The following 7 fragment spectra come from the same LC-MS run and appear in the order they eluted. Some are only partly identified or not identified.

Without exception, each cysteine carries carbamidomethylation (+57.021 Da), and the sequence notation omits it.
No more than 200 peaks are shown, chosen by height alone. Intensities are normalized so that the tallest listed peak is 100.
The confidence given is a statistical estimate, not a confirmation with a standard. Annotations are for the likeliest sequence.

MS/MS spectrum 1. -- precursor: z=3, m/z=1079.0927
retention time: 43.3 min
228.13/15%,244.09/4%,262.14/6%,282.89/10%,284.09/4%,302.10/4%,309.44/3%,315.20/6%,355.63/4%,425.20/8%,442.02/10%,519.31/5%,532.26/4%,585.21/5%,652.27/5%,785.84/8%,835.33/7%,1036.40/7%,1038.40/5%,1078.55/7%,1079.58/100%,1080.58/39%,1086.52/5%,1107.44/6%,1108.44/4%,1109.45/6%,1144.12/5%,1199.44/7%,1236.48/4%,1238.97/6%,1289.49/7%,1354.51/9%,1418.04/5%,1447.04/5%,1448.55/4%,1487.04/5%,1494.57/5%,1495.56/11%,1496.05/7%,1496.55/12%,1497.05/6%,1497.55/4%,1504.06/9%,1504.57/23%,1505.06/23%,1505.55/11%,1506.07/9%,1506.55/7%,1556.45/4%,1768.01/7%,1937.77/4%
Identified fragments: nothing assigned
Best candidate: no peptide assigned

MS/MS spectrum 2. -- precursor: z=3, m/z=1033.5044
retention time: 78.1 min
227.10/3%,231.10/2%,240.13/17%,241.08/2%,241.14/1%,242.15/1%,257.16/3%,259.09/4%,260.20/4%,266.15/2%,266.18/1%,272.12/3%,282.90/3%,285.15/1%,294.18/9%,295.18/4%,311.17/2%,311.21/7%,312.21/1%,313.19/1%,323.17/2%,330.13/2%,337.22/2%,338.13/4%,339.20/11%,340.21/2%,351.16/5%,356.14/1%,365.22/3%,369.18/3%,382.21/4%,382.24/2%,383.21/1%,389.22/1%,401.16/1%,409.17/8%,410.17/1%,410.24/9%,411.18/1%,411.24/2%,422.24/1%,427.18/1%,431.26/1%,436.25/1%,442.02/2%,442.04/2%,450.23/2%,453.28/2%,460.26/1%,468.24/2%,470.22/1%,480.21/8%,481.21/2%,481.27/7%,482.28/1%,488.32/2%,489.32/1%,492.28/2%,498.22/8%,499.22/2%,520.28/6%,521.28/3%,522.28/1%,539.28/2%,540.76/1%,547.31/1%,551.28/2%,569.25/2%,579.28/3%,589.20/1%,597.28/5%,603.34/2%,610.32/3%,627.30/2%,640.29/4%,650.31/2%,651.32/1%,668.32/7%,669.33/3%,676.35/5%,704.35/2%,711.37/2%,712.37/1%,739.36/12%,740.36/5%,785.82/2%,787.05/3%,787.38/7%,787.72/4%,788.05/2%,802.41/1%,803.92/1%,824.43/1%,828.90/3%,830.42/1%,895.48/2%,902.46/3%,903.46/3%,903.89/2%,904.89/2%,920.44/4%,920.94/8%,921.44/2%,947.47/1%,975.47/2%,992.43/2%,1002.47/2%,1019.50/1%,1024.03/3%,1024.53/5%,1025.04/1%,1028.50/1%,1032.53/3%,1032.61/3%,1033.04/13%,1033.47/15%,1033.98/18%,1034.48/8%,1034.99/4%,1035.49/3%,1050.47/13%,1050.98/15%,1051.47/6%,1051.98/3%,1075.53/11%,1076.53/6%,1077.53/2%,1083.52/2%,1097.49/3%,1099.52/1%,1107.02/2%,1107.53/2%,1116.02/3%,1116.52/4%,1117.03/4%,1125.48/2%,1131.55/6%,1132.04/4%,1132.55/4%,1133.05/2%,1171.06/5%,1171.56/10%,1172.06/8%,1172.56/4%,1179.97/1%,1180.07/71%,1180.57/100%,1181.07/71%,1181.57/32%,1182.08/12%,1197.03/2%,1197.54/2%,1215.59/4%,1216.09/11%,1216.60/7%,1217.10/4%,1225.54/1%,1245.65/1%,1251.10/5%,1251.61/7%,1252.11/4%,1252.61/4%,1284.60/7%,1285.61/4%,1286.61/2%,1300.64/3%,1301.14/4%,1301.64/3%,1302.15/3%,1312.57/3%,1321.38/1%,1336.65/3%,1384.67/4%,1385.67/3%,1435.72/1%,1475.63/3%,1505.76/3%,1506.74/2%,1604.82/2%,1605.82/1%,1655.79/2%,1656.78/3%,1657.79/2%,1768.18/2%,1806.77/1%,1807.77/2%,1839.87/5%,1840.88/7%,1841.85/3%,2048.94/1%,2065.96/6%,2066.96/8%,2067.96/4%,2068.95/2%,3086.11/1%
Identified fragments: nothing assigned
Best candidate: no reliable match

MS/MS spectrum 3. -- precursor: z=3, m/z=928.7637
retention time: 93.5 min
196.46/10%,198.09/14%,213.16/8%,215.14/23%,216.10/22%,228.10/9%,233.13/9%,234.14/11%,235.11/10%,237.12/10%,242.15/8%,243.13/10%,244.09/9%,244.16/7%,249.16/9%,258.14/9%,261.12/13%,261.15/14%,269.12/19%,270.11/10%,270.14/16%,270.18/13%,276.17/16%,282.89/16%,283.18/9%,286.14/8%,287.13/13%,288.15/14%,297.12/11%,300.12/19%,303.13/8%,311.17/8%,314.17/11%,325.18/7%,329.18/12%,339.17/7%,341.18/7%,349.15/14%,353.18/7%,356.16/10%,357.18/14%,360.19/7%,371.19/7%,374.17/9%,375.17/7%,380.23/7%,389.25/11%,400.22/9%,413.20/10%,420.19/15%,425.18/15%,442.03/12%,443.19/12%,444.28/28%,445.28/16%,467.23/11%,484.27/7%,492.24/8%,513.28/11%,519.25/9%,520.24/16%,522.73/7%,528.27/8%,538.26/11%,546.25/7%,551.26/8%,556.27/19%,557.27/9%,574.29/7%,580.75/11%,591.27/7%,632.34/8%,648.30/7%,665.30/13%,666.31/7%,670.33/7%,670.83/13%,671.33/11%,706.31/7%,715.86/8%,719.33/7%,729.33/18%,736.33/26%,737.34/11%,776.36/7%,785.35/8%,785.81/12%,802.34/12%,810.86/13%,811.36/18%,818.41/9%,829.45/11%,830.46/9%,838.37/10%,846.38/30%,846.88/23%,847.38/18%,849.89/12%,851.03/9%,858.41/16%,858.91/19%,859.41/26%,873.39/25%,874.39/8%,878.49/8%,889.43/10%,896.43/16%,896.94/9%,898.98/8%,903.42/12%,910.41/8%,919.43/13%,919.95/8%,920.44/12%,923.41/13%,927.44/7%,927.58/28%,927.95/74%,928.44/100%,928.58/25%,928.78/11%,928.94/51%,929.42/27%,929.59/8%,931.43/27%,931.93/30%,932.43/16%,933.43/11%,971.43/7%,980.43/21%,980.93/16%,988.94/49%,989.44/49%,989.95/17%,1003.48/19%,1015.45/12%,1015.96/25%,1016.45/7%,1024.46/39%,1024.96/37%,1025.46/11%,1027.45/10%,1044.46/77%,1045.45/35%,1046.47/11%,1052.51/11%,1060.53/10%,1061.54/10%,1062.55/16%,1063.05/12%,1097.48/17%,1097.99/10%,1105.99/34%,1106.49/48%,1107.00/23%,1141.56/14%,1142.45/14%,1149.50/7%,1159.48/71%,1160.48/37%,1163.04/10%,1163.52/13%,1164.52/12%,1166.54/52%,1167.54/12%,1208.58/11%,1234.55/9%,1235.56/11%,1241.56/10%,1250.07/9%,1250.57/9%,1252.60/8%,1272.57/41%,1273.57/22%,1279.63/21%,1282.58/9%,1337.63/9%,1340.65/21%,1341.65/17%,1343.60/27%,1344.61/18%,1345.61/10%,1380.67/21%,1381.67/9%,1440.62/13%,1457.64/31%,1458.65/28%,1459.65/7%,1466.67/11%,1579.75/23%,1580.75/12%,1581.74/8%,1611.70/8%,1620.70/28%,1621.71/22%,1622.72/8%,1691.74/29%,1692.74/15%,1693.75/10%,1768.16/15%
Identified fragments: nothing assigned
Best candidate: no confident match
Seems to contain ions of: ALEYTIYNQELNETR/2 at m/z 928.96, with 276.17 y2, 314.17 b3, 519.25 y4, 632.34 y5, 889.43 y7, 1003.48 y8, 1166.54 y9, 1279.63 y10, 1380.67 y11, 1581.74 b13

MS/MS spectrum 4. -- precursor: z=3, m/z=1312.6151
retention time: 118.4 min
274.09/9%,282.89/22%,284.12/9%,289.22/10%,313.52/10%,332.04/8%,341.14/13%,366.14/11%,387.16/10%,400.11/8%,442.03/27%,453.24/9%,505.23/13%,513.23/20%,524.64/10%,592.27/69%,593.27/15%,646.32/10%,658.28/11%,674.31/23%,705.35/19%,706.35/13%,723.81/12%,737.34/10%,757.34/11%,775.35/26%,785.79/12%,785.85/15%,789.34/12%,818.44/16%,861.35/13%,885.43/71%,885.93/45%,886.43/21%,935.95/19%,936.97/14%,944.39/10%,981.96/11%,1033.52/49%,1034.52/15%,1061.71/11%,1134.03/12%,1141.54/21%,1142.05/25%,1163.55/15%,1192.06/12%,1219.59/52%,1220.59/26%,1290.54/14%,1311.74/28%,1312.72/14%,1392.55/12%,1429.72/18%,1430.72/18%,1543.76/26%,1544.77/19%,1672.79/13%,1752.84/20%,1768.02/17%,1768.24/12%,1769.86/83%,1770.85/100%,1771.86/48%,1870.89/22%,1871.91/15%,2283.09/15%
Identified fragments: nothing assigned
Best candidate: unassigned

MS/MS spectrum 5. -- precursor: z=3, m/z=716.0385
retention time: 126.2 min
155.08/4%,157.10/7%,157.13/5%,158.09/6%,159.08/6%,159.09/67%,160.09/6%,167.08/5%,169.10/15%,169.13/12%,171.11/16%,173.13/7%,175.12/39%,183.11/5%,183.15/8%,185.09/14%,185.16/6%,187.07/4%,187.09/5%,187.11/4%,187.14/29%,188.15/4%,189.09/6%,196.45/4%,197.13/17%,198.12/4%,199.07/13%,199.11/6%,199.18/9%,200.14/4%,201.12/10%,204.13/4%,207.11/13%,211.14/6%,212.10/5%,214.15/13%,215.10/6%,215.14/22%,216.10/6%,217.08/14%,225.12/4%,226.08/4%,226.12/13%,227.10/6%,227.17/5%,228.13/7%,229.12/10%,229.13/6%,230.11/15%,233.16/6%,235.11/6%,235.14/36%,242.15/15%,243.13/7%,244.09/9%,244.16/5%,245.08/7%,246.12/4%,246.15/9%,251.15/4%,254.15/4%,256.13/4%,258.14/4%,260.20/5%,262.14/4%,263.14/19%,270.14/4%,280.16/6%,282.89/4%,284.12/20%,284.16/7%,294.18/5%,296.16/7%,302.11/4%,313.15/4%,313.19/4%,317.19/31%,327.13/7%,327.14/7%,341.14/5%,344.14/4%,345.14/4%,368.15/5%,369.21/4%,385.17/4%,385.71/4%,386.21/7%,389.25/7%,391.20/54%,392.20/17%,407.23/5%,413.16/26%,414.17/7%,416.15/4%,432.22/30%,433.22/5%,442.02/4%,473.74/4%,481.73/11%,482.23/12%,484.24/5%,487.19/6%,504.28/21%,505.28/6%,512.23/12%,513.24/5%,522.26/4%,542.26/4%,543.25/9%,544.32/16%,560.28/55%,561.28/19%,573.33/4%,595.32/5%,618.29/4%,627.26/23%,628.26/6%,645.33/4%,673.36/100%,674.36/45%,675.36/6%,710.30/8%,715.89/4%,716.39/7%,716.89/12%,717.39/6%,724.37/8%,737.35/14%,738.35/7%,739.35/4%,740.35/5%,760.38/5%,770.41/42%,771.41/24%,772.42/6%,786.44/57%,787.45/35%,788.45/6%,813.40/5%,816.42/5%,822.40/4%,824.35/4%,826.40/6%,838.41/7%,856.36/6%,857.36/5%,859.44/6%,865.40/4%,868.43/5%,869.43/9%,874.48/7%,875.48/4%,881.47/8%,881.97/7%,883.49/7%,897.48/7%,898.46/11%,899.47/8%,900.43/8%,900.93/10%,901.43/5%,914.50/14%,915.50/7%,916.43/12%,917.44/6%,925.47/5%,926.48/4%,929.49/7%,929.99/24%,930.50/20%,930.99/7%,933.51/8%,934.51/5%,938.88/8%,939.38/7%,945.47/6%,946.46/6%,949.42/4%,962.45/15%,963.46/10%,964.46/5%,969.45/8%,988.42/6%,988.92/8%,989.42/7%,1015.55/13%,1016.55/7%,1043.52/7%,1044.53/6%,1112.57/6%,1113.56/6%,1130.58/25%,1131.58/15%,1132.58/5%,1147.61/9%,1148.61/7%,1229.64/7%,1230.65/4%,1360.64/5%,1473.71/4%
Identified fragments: nothing assigned
Best candidate: no reliable match

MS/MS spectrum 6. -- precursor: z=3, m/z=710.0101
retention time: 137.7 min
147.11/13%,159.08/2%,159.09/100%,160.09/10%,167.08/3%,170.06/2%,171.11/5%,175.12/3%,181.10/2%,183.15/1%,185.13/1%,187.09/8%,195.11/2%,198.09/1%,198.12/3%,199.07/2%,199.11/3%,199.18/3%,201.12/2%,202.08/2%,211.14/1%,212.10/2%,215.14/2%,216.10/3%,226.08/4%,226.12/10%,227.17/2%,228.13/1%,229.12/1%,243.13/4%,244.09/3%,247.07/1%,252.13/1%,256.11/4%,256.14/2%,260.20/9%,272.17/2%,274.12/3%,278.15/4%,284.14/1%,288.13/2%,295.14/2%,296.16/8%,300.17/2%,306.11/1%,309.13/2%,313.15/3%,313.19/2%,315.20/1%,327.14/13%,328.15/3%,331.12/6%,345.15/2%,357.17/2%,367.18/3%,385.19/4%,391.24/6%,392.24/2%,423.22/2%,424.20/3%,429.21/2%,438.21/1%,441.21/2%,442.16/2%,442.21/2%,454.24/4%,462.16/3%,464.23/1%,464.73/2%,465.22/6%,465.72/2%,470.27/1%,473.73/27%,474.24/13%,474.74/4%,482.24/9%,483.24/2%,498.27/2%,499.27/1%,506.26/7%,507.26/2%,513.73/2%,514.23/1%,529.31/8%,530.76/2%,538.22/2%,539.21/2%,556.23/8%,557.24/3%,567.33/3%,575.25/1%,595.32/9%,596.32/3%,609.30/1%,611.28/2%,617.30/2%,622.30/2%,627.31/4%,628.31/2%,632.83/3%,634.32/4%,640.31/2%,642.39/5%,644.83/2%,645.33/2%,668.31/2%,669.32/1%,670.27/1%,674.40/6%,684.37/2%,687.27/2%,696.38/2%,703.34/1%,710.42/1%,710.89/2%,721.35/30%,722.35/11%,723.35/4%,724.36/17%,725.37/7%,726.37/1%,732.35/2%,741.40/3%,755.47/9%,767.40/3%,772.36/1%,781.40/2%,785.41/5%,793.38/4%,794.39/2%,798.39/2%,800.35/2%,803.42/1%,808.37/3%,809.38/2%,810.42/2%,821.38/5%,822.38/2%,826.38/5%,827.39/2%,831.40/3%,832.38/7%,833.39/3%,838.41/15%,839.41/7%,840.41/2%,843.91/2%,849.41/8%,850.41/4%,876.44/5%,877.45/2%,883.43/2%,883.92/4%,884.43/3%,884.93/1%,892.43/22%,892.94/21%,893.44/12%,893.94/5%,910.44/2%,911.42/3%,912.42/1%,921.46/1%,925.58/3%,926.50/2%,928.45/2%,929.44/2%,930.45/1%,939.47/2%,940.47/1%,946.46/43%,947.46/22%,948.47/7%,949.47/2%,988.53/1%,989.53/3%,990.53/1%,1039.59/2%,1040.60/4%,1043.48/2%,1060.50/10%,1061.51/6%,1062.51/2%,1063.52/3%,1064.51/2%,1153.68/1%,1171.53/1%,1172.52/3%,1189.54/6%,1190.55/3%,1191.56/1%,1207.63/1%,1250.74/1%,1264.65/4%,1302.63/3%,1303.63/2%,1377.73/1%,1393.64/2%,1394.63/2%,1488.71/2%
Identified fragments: nothing assigned
Best candidate: unassigned

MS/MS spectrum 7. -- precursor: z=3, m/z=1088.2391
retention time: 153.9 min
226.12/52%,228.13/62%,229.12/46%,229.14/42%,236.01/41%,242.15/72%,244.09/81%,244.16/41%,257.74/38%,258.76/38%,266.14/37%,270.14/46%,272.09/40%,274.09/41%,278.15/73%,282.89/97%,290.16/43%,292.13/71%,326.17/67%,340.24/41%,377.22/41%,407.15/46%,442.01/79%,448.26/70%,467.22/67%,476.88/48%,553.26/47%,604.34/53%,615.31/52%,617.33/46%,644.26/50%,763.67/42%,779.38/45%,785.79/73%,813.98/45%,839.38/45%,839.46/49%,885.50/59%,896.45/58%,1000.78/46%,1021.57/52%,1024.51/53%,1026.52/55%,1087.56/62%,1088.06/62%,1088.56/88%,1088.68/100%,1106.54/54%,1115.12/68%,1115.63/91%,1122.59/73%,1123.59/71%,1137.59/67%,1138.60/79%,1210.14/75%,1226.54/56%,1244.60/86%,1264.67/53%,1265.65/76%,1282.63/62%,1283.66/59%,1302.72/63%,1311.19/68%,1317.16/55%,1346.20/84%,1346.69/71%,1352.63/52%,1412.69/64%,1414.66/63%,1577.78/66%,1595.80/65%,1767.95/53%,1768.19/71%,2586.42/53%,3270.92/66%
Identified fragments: nothing assigned
Best candidate: none found

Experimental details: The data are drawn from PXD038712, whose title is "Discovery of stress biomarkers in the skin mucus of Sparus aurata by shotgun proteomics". The sample was obtained from Sparus aurata. Conditions of this sample: material: skin mucus; treatment: hypoxia. Protein cleavage by trypsin. Instrument of acquisition: Q Exactive.